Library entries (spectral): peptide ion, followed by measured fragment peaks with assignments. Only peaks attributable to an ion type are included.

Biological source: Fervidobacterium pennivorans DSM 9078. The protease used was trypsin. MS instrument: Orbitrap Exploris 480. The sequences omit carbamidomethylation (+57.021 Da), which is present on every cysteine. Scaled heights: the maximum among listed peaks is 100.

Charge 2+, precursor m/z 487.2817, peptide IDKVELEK
	129.102; 100 (y1-H2O+)
	130.086; 26 (y1-NH3+)
	147.113; 47 (y1+)
	201.123; 8 (a2+)
	229.118; 8 (b2+)
	258.145; 9 (y2-H2O+)
	276.155; 6 (y2+)
	339.203; 5 (b3-H2O+)
	364.712; 5 (y6-NH3++)
	389.239; 5 (y3+)
	430.740; 9 (y7++)
	518.281; 9 (y4+)
	585.323; 5 (b5+)
	617.350; 16 (y5+)
	745.443; 15 (y6+)
	860.472; 26 (y7+)
Estimated confidence: high

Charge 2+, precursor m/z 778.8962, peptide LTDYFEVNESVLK
	120.081; 49 (immonium F)
	129.102; 38 (y1-H2O+)
	130.086; 14 (y1-NH3+)
	136.076; 77 (immonium Y)
	147.113; 31 (y1+)
	187.144; 85 (a2+)
	197.129; 34 (b2-H2O+)
	215.139; 55 (b2+)
	217.082; 18 (internal TD)
	244.093; 14 (internal NE)
	251.103; 40 (internal DY-CO)
	260.197; 25 (y2+)
	277.120; 21 (internal FE)
	279.098; 21 (internal DY)
	283.144; 18 (internal YF-CO)
	311.139; 13 (internal YF)
	312.156; 63 (b3-H2O+)
	330.166; 67 (b3+)
	343.160; 8 (internal EVN)
	359.265; 12 (y3+)
	380.145; 22 (internal TDY)
	426.166; 11 (internal DYF)
	440.180; 7 (internal YFE)
	446.298; 30 (y4+)
	465.235; 26 (a4+)
	493.233; 8 (b4+)
	527.211; 7 (internal TDYF)
	555.208; 9 (internal DYFE)
	575.342; 14 (y5+)
	622.284; 5 (b5-H2O+)
	640.295; 13 (b5+)
	672.362; 6 (y6-NH3+)
	689.386; 49 (y6+)
	788.456; 56 (y7+)
	899.487; 14 (y8-H2O+)
	917.493; 100 (y8+)
	1064.563; 100 (y9+)
	1227.627; 33 (y10+)
	1342.656; 51 (y11+)
	1443.708; 16 (y12+)
Estimated confidence: high

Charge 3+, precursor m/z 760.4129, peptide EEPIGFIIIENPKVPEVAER
	120.081; 13 (immonium F)
	175.119; 19 (y1+)
	183.149; 100 (internal PI-CO)
	199.180; 9 (internal II-CO)
	205.098; 6 (internal GF)
	211.144; 26 (internal PI)
	226.154; 14 (internal PK)
	227.177; 10 (internal II)
	231.097; 34 (a2+)
	241.082; 16 (b2-H2O+)
	259.092; 29 (b2+)
	268.166; 20 (internal PIG)
	318.181; 26 (internal IGF)
	338.134; 12 (b3-H2O+)
	375.195; 6 (y3+)
	415.233; 16 (internal PIGF)
	431.265; 19 (internal IGFI)
	451.217; 6 (b4-H2O+)
	474.268; 6 (y4+)
	508.240; 9 (b5-H2O+)
	512.793; 8 (y9++)
	528.319; 13 (internal PIGFI)
	569.815; 9 (y10++)
	634.338; 7 (y11++)
	641.405; 10 (internal PIGFII)
	690.877; 20 (y12++)
	700.362; 73 (y6+)
	747.420; 29 (y13++)
	799.431; 18 (y7+)
	803.961; 28 (y14++)
	877.499; 13 (y15++)
	906.007; 70 (y16++)
	927.524; 8 (y8+)
	962.547; 21 (y17++)
	1011.080; 17 (y18++)
	1024.578; 53 (y9+)
	1121.593; 6 (y10-NH3+)
	1138.620; 26 (y10+)
	1250.632; 9 (y11-NH3+)
	1267.663; 27 (y11+)
	1380.745; 19 (y12+)
	1493.840; 11 (y13+)
Estimated confidence: high

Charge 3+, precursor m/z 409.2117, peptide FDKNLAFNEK
	120.081; 100 (immonium F)
	129.102; 38 (y1-H2O+)
	130.086; 6 (y1-NH3+)
	147.112; 9 (y1+)
	235.107; 2 (a2+)
	258.145; 11 (y2-H2O+)
	263.102; 3 (b2+)
	276.155; 8 (y2+)
	358.171; 2 (internal DKN)
	373.172; 5 (y3-NH3+)
	390.198; 11 (y3+)
	505.239; 12 (b4+)
	537.267; 29 (y4+)
	601.298; 3 (b5-NH3+)
	608.301; 12 (y5+)
	721.384; 3 (y6+)
Estimated confidence: high